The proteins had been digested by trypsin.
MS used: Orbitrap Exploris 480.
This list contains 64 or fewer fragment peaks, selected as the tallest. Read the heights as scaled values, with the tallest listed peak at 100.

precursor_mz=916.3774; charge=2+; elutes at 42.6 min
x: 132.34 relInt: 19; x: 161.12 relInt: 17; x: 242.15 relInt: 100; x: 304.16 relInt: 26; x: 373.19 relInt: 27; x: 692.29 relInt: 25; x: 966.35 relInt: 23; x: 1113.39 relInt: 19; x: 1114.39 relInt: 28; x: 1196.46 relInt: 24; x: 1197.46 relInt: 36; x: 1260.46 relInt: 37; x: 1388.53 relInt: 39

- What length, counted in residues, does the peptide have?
  The peptide has 15 residues.

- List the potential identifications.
  LQMAQFM(ox)NC(cam)GTDDER
ID confidence: 99%
Next best: n/a

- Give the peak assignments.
  242.15 b2; 304.16 y2; 373.19 b3; 692.29 y6; 966.35 y8; 1113.39 y9; 1196.46 y10-CH4SO; 1197.46 b10; 1260.46 y10; 1388.53 y11

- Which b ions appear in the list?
  b2, b3 and b10.